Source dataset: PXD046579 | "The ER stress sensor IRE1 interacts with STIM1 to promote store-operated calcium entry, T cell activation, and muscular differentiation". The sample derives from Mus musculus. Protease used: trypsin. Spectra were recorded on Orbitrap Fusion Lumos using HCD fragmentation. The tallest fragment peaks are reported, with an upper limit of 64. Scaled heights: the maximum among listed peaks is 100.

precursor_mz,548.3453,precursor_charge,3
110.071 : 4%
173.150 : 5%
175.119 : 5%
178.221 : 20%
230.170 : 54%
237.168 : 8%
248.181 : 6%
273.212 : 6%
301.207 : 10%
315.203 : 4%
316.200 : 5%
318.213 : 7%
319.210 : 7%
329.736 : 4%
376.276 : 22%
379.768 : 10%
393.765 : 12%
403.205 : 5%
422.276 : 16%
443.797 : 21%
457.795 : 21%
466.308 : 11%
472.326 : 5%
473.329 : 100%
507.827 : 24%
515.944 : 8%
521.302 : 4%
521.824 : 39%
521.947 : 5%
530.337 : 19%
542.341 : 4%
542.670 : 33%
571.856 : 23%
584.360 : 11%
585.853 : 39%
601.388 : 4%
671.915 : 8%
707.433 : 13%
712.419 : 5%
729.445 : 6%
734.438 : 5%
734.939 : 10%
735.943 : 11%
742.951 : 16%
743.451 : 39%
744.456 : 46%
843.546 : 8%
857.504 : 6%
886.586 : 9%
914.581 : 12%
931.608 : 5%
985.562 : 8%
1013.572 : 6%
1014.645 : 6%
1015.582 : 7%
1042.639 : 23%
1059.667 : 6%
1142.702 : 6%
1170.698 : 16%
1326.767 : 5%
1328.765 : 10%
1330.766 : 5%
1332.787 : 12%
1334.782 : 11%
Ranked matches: {"(tmt)-AK(tmt)GAGAQQPK(tmt)": "99%"}
Mods: a TMT 6/10/11-plex tag on the N-terminus, a TMT 6/10/11-plex tag on K2 and a TMT 6/10/11-plex tag on K10; Share of listed intensity explained: 55%; Protein match: Ribosomal RNA processing protein 1 homolog A (Rrp1, P56183); Location: 475-484; Neutral mass: 1642.014 Da; Order not fixed by the main ion series: G3-A4
Annotation:
mz,ion
473.329,y2
230.170,intact tag
521.824,b7(2+)
585.853,b8(2+)
542.670,p-17(3+)
1042.639,b7
376.276,y1
457.795,b6(2+)
422.276,b5(2+)
1170.698,b8
914.581,b6
393.765,b4(2+)
584.360,y3-17
301.207,b1
886.586,a6
237.168,y2(2+)
671.915,y9(2+)
985.562,y8
843.546,b5
1142.702,a8
729.445,y4
857.504,y6
1014.645,a7
273.212,a1
712.419,y4-17
329.736,b2(2+)
601.388,y3
542.341,p-18(3+)